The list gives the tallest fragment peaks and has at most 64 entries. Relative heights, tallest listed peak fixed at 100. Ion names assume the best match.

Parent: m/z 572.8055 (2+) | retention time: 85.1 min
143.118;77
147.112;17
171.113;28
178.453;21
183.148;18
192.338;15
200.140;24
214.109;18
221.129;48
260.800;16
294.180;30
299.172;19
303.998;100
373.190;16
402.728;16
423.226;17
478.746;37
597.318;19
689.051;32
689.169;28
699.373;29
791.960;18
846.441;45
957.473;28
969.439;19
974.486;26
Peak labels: 147.112 -> y1 +K; 294.180 -> y2 +F; 423.226 -> y3 +E; 699.373 -> y5 +YL; 846.441 -> y6 +F; 974.486 -> y7 +Q; 171.113 -> b2 +AV; 299.172 -> b3 +Q; 957.473 -> y7-NH3; 478.746 -> y7-H2O^2+; 143.118 -> a2
Best candidate: AVQFYLEFK
P(correct): 99%
Mods: none; Explained intensity: 46%; Cleavages seen: 6 of 8; Residues the ladder does not order: A1-V2, Y5-L6

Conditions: The sample derives from Danio rerio. Conditions of this sample: material: photoreceptor outer segments (retina); genotype: bbs1 knockout; time: adult, 5 months; extract: sucrose gradient enriched outer segments. Proteins were cut into peptides with trypsin. Run on Q Exactive HF, fragmented with HCD.